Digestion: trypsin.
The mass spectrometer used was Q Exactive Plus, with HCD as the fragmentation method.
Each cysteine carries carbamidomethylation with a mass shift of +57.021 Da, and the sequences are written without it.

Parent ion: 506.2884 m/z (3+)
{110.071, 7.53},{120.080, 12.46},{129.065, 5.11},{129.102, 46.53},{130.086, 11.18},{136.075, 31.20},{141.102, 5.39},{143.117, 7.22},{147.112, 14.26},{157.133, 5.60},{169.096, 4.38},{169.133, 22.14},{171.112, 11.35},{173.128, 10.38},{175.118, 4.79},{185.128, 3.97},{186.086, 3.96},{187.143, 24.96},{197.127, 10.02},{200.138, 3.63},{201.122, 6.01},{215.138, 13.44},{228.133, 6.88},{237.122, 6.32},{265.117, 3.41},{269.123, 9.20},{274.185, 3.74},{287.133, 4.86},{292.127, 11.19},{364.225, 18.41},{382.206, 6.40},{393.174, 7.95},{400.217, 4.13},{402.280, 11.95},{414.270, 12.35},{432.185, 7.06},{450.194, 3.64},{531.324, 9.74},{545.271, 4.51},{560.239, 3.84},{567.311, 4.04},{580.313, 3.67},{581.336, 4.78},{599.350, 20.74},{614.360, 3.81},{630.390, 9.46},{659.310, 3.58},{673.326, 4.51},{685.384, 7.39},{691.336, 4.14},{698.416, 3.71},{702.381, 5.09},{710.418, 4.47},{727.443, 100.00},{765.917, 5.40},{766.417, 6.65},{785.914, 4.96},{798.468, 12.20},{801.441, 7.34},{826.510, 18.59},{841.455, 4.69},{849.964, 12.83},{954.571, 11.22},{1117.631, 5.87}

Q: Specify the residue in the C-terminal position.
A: Lysine (K).

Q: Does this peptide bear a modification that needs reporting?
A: No, none.

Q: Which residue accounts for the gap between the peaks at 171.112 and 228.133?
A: The gap equals 57.021 and corresponds to glycine (G), which has a residue mass of 57.021.

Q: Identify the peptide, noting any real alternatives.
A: IGGATYQVPVEVRK
Chance of being right: 99%
Could also be: none

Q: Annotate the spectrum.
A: int(GA) at 129.065; y1-H2O at 129.102; y1-NH3 at 130.086; Y immonium at 136.075; a2 at 143.117; y1 at 147.112; int(VP-CO) at 169.133; b2 at 171.112; int(GGA) at 186.086; int(VP) at 197.127; a3 at 200.138; b3 at 228.133; int(TY-CO) at 237.122; int(TY) at 265.117; int(GGAT) at 287.133; int(YQ) at 292.127; y6++ at 364.225; b5-H2O at 382.206; int(TYQ) at 393.174; b5 at 400.217; y3 at 402.280; y4 at 531.324; b6-H2O at 545.271; int(PVEVR) at 581.336; y5 at 630.390; b7-H2O at 673.326; b7 at 691.336; y13++ at 702.381; y6-NH3 at 710.418; y6 at 727.443; y7 at 826.510; y8 at 954.571; y9 at 1117.631

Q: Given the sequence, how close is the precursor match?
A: Theoretical m/z 506.2876; mass error +1.6 ppm.